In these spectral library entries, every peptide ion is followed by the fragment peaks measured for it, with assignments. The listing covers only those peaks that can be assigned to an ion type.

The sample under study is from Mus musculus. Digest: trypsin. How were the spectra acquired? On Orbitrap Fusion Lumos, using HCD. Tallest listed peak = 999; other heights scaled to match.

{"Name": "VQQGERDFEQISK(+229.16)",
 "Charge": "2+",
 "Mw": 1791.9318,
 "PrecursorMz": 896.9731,
 "peaks": [[211.107,108,"b2-NH3"],[228.134,257,"b2"],[230.170,825,"cleaved tag"],[356.193,68,"b3"],[376.275,474,"y1"],[463.307,999,"y2"],[524.244,59,"b5-H2O"],[576.392,427,"y3"],[626.348,297,"y8++"],[681.330,79,"b6-NH3"],[687.424,119,"y4-NH3"],[698.357,228,"b6"],[704.450,436,"y4"],[783.410,101,"y11++"],[813.385,564,"b7"],[815.482,101,"y5-H2O"],[833.493,301,"y5"],[847.439,144,"y12++"],[887.968,339,"parent-H2O++"],[943.432,60,"b8-NH3"],[980.560,415,"y6"],[1061.501,290,"a9"],[1072.470,82,"b9-NH3"],[1078.561,71,"y7-NH3"],[1089.495,594,"b9"],[1095.587,395,"y7"],[1189.562,130,"a10"],[1200.527,83,"b10-NH3"],[1217.552,374,"b10"],[1234.663,156,"y8-NH3"],[1302.644,464,"a11"],[1330.640,195,"b11"],[1363.707,85,"y9-NH3"],[1389.676,121,"a12"],[1417.669,220,"b12"],[1420.728,193,"y10-NH3"],[1548.789,117,"y11-NH3"]]}
Reliability: 99%

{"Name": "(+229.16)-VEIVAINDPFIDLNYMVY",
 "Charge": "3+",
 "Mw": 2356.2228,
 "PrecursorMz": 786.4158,
 "peaks": [[120.081,111,"imm(F)"],[136.075,414,"imm(Y)"],[182.081,112,"y1"],[201.123,65,"internal-ID-CO"],[217.133,149,"internal-PF-CO"],[228.134,84,"internal-IN"],[229.118,50,"internal-ID"],[230.077,44,"internal-ND"],[230.170,120,"cleaved tag"],[245.128,196,"internal-PF"],[250.119,39,"internal-NY-CO"],[278.113,45,"internal-NY"],[281.150,91,"y2"],[295.111,35,"internal-YM"],[301.243,51,"a1"],[329.239,103,"b1"],[343.161,129,"internal-IND"],[360.155,70,"internal-DPF"],[376.186,33,"internal-FID"],[414.199,59,"internal-AIND"],[458.281,369,"b2"],[473.240,308,"internal-DPFI"],[506.224,43,"internal-DLNY"],[543.371,70,"a3"],[571.365,579,"b3"],[586.325,44,"internal-PFIDL"],[642.439,70,"a4"],[670.434,796,"b4"],[700.367,86,"internal-PFIDLN"],[713.477,46,"a5"],[741.471,999,"b5"],[826.563,36,"a6"],[854.555,263,"b6"],[968.598,176,"b7"],[1066.602,95,"b8-NH3"],[1083.626,550,"b8"],[1310.718,36,"b10-NH3"],[1311.725,47,"b10-NH3 isotope"],[1327.746,47,"b10"],[1328.750,49,"b10 isotope"]]}
Reliability: 99%

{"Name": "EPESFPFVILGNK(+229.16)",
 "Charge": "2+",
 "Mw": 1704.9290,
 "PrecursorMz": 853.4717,
 "peaks": [[120.081,195,"imm(F)"],[189.087,62,"internal-ES-CO"],[199.072,281,"internal-ES-H2O"],[199.108,113,"a2"],[209.092,398,"b2-H2O"],[217.082,92,"internal-ES"],[217.134,234,"internal-FP-CO"],[227.103,116,"b2"],[230.170,548,"cleaved tag"],[245.129,425,"internal-FP"],[296.124,74,"internal-PES-H2O"],[314.135,91,"internal-PES"],[338.135,250,"b3-H2O"],[344.197,441,"internal-PFV"],[376.276,474,"y1"],[425.167,147,"b4-H2O"],[457.282,123,"internal-PFVI"],[490.319,251,"y2"],[547.341,988,"y3"],[572.235,39,"b5-H2O"],[660.425,922,"y4"],[756.480,40,"y5-NH3"],[773.509,802,"y5"],[872.577,310,"y6"],[1019.645,175,"y7"],[1099.670,73,"y8-NH3"],[1116.698,999,"y8"],[1263.765,63,"y9"],[1350.798,54,"y10"]]}
Reliability: 99%